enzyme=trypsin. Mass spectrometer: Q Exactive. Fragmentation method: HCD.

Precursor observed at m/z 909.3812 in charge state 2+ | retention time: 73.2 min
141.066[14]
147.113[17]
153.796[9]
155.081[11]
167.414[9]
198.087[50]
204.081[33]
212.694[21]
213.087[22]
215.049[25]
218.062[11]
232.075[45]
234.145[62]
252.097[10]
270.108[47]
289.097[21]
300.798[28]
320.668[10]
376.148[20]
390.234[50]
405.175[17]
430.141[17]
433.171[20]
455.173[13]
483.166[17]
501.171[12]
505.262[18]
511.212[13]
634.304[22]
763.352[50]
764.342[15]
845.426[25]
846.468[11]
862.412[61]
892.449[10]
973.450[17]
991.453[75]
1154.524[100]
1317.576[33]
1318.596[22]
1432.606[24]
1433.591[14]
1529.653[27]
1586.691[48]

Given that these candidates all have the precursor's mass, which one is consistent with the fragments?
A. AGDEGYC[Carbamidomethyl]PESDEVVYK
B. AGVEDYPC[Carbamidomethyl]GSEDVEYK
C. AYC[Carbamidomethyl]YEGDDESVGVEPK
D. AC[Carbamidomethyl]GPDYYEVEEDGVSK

Option D: AC[Carbamidomethyl]GPDYYEVEEDGVSK. Matching the b and y ions to the spectrum gives 1 for A, 1 for B, 1 for C and 16 for D.

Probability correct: 99%
Ions assigned: y(1) (147.113), internal GP (155.081), a(2) (204.081), internal PD (213.087), b(2) (232.075), y(2) (234.145), internal GPD (270.108), b(3) (289.097), internal PDY (376.148), y(4) (390.234), internal C[Carbamidomethyl]GPD (430.141), internal GPDY (433.171), b(5)-H2O (483.166), b(5) (501.171), y(5) (505.262), y(6) (634.304), y(7) (763.352), y(8) (862.412), y(9)-H2O (973.450), y(9) (991.453), y(10) (1154.524), y(11) (1317.576), y(12) (1432.606), y(13) (1529.653), y(14) (1586.691)